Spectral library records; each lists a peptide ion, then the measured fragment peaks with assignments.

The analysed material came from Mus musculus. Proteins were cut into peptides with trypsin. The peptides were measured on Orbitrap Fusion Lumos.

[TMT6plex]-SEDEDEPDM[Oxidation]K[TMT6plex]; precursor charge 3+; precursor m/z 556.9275
102.055	10	imm E
173.149	3	?
176.159	4	?
178.322	20	?
185.055	2	?
185.092	7	?
209.092	4	?
213.087	16	?
217.082	3	?
227.066	3	?
228.154	3	?
230.160	3	?
230.170	33	tag ion
245.077	7	?
247.197	6	?
248.181	3	?
287.674	3	y3-CH4SO++
301.243	3	?
313.244	3	?
317.202	5	b1+
319.673	2	y3++
327.195	8	?
336.200	17	y4-CH4SO++
336.763	4	?
336.806	3	?
338.803	3	?
350.760	3	?
359.194	6	y4-H2O++
363.745	6	?
363.790	6	?
368.199	55	y4++
376.276	33	y1+
378.263	20	?
385.270	5	?
386.260	2	?
387.268	3	?
391.716	6	?
408.788	12	?
418.251	2	a2+
426.799	7	?
435.303	4	?
445.797	3	?
446.245	11	b2+
449.300	5	?
449.790	2	?
457.295	2	?
457.749	6	?
458.725	4	?
459.313	33	y2-CH4SO+
463.807	13	?
473.329	2	?
486.710	4	?
487.308	2	?
491.265	3	?
492.788	4	?
494.787	3	?
498.816	4	?
499.330	7	?
499.823	7	?
505.319	3	?
507.763	20	?
507.835	23	?
508.337	96	?
516.840	4	?
517.277	2	?
517.342	18	?
520.751	6	?
523.311	25	y2+
538.761	4	?
539.783	9	?
543.259	2	b3-H2O+
548.320	3	?
561.272	44	b3+
574.340	35	y3-CH4SO+
584.326	2	?
620.327	2	y3-H2O+
638.338	29	y3+
648.324	4	?
653.385	2	?
662.320	10	a4+
671.393	25	y4-CH4SO+
690.315	24	b4+
707.340	3	?
733.357	5	?
735.391	15	y4+
769.478	4	?
787.330	5	b5-H2O+
804.338	3	?
805.341	100	b5+
857.541	4	?
858.541	4	?
860.548	3	?
866.388	2	?
867.453	3	?
906.389	25	a6+
916.373	6	b6-H2O+
934.384	44	b6+
955.441	4	?
957.460	2	?
958.448	2	?
Conf.: confident, 99%

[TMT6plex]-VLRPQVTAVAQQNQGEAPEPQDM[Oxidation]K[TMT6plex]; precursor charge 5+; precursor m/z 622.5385
101.071	9	imm Q
102.055	10	imm E
110.071	6	?
115.086	6	?
155.081	7	?
173.092	11	?
178.324	18	?
183.076	6	?
199.108	17	?
201.087	8	?
226.082	7	?
226.118	13	?
227.102	26	?
230.170	36	tag ion
243.109	6	?
248.181	7	?
298.139	6	int. EAP
337.195	10	?
341.145	6	int. PQD
362.252	7	?
376.276	62	y1+
400.229	13	y5-CH4SO++
405.266	7	?
414.710	7	?
423.715	5	y5-NH3++
432.228	49	y5++
459.313	13	y2-CH4SO+
473.329	11	?
476.774	25	?
480.298	9	?
480.632	36	?
487.308	5	?
505.319	14	?
512.330	6	b7++
513.334	7	?
523.312	14	y2+
533.851	7	?
534.970	6	?
545.276	5	y7++
545.778	6	y7++ isotope
547.848	40	b8++
555.663	9	?
555.997	100	?
559.836	7	?
564.829	5	?
572.362	6	?
573.835	21	?
574.339	24	y3-CH4SO+
579.676	20	?
583.385	16	?
585.664	6	?
588.677	5	?
590.008	24	?
590.342	35	?
592.350	15	?
596.344	8	int. PQVTAV
597.382	59	b9++
601.673	5	?
602.008	8	?
616.687	52	?
618.903	6	?
632.900	52	b10++
638.338	23	y3+
641.414	10	?
641.916	11	?
659.867	6	?
663.388	12	?
682.932	8	?
683.434	9	?
685.372	7	?
692.358	17	?
696.930	31	b11++
697.431	36	b11++ isotope
702.398	5	y4-CH4SO+
705.946	6	?
711.931	10	?
719.943	15	?
720.444	55	?
727.876	23	?
756.433	5	?
760.958	10	b12++
761.462	10	b12++ isotope
775.960	6	?
778.398	7	?
784.908	8	?
784.966	11	?
791.900	7	?
792.396	47	?
799.450	14	y5-CH4SO+
816.472	14	?
817.981	6	b13++
818.482	8	b13++ isotope
833.492	36	?
845.962	6	?
848.939	8	?
854.966	8	?
856.474	7	?
863.449	13	y5+
913.459	8	?
1089.542	5	y7+
Conf.: confident, 99%

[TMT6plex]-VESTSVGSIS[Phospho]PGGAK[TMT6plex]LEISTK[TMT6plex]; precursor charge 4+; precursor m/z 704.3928
110.071	7	?
120.081	9	?
167.081	9	?
178.323	32	?
212.103	5	int. PGG
213.087	8	?
224.103	11	?
230.170	52	tag ion
248.180	5	?
270.145	5	?
301.244	5	a1+
309.155	5	?
320.702	9	?
329.238	8	b1+
349.189	26	?
355.213	5	?
358.195	15	?
369.211	8	?
376.276	45	y1+
407.729	9	?
411.755	5	?
441.766	8	?
458.281	14	b2+
477.323	25	y2+
505.915	12	?
520.324	19	y11+++
521.267	11	?
532.819	5	?
543.332	10	?
543.665	15	?
545.313	14	b3+
557.305	5	?
564.355	72	y3+
570.805	5	?
581.026	9	?
581.360	11	?
600.009	6	?
600.393	5	int. K[TMT6plex]LE
605.342	5	?
614.342	7	?
618.369	5	a4+
628.349	12	b4-H2O+
629.377	12	?
638.916	17	y7++
646.360	24	b4+
654.880	5	?
666.044	5	?
668.412	6	?
672.054	8	?
674.433	8	y8++
674.935	11	y8++ isotope
675.393	8	?
675.646	21	?
675.896	15	?
677.439	51	y4+
679.897	10	precursor-H3PO4++++
680.149	22	precursor-H3PO4++++ isotope
680.398	20	precursor-H3PO4++++ 2nd isotope
680.717	7	?
681.052	12	?
682.906	5	?
687.401	7	?
695.451	18	?
702.382	6	?
715.382	48	b5-H2O+
728.450	6	?
729.374	5	?
731.455	72	y10++
733.392	100	b5+
758.369	8	?
758.870	9	?
779.982	75	y11++
785.471	7	?
804.465	7	a6+
805.480	10	?
806.482	26	y5+
808.470	6	?
813.987	5	?
814.447	12	b6-H2O+
814.492	34	y12-H3PO4++
819.484	7	?
828.490	33	?
832.461	35	b6+
854.477	6	y12-H2O++
863.481	5	y12++
871.034	27	y13-H3PO4++
889.482	54	b7+
914.549	14	y14-H3PO4++
919.565	9	y6+
934.055	12	?
943.061	54	y15-H3PO4++
948.519	10	a8+
958.504	27	b8-H2O+
976.513	44	b8+
979.542	5	?
992.595	5	y16-H3PO4++
1089.597	5	b9+
1158.618	21	b10-H3PO4+
1249.678	5	?
1253.689	6	?
Conf.: confident, 99%

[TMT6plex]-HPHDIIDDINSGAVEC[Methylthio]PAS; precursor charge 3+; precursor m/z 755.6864
102.055	4	imm E
110.071	3	imm H
122.009	3	?
141.102	20	int. PA-CO
143.118	3	?
159.076	3	y2-H2O+
169.097	32	int. PA
173.149	2	?
175.119	4	?
176.159	3	?
177.087	4	y2+
178.323	21	?
184.071	3	int. NS-H2O
201.123	4	int. DI-CO
202.082	4	int. NS
219.062	8	int. C[Methylthio]P-CO
229.118	8	int. DI
230.170	17	tag ion
235.118	3	int. PH
247.057	9	int. C[Methylthio]P
251.052	2	int. EC[Methylthio]-CO
256.129	12	y3-H2O+
259.103	3	int. NSG
270.090	2	?
274.140	55	y3+
279.047	3	int. EC[Methylthio]
287.176	4	?
288.203	4	?
301.174	4	b3++
315.166	3	int. INS
318.094	5	int. C[Methylthio]PA
330.141	4	int. NSGA
330.744	3	?
339.234	4	a1+
344.741	8	?
358.088	2	?
358.687	35	b4++
367.229	28	b1+
376.276	4	?
401.232	10	?
415.229	22	b5++
423.137	10	y4+
457.774	4	?
471.772	10	b6++
490.251	5	?
496.587	3	?
509.258	4	?
509.592	4	?
529.285	18	b7++
577.791	3	b8-H2O++
586.798	100	b8++
601.341	8	b3+
629.342	10	?
634.335	4	b9-H2O++
642.375	3	?
643.341	21	b9++
687.124	4	?
687.374	3	?
688.475	3	?
691.353	4	b10-H2O++
691.857	4	b10-H2O++ isotope
700.362	22	b10++
700.863	27	b10++ isotope
716.367	17	b4+
726.365	3	?
731.645	2	?
733.429	2	?
734.872	13	b11-H2O++
739.637	3	?
740.136	5	?
740.388	18	?
740.638	36	?
740.888	26	?
743.878	12	b11++
749.883	3	?
763.383	25	b12-H2O++
763.883	34	b12-H2O++ isotope
772.388	24	b12++
772.890	25	b12++ isotope
777.633	5	?
793.910	4	?
794.411	6	?
798.901	3	b13-H2O++
799.398	8	b13-NH3++
806.367	4	?
807.907	24	b13++
808.408	32	b13++ isotope
825.764	6	?
829.451	13	b5+
857.441	2	b14++
857.943	5	?
913.449	2	b15-NH3++
921.965	2	b15++
922.470	3	b15++ isotope
925.820	3	?
942.535	10	b6+
1057.561	8	b7+
1172.588	12	b8+
1285.671	4	b9+
1286.674	5	b9+ isotope
Conf.: confident, 99%

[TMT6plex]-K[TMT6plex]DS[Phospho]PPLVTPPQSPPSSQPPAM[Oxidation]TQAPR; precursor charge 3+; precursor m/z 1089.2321
101.071	5	imm Q
138.055	6	?
157.097	5	?
175.119	6	y1+
178.327	8	?
185.092	5	?
195.113	4	?
199.107	8	?
212.139	4	?
226.118	5	?
227.102	6	?
230.170	31	tag ion
241.082	11	?
248.180	8	?
259.092	10	?
272.172	9	y2+
295.140	9	int. PQS-H2O
313.151	5	int. PQS
323.171	14	int. PPQ
351.165	4	?
351.731	13	b2++
370.124	7	?
376.276	5	?
382.208	10	?
386.242	21	b3-H3PO4++
392.193	9	?
400.182	5	int. PSSQ
410.203	21	int. PPQS
420.770	6	?
434.768	7	b4-H3PO4++
460.751	5	y9-CH4SO++
471.267	6	y4+
479.225	5	?
490.301	7	?
492.750	7	y9++
497.236	8	int. PPSSQ
525.839	9	?
539.836	14	b6-H3PO4++
542.373	5	?
548.842	6	?
555.996	7	?
559.433	5	a1+
572.316	5	y5+
574.827	10	?
575.371	6	?
580.283	6	?
587.428	10	b1+
588.825	8	b6++
589.371	10	b7-H3PO4++
598.380	5	?
607.395	7	?
630.888	14	?
638.359	10	b7++
639.895	9	b8-H3PO4++
679.878	16	b8-H2O++
702.455	29	b2+
708.865	22	y14-CH4SO++
719.943	24	?
720.443	26	?
726.482	6	?
727.485	7	?
740.864	19	y14++
770.473	8	?
771.476	100	b3-H3PO4+
811.753	6	?
823.442	11	y8-CH4SO+
832.989	26	?
868.522	5	b4-H3PO4+
869.509	6	?
887.440	5	y8+
903.468	5	?
906.429	7	?
913.460	12	y18-CH4SO++
913.964	32	?
920.493	52	y9-CH4SO+
933.532	5	?
945.459	7	y18++
945.963	15	y18++ isotope
978.470	6	?
984.492	29	y9+
998.053	6	?
1050.671	6	?
1078.664	12	b6-H3PO4+
1113.817	10	?
1150.241	5	?
1152.972	5	?
1167.112	7	?
1168.916	6	?
1171.629	6	?
1177.735	11	b7-H3PO4+
1234.754	5	?
1250.788	6	?
1260.772	13	?
1275.713	6	b7+
1278.779	15	b8-H3PO4+
1319.672	12	y13-CH4SO+
1358.749	10	b8-H2O+
1383.671	6	y13+
1416.720	27	y14-CH4SO+
1480.717	7	y14+
Conf.: confident, 99%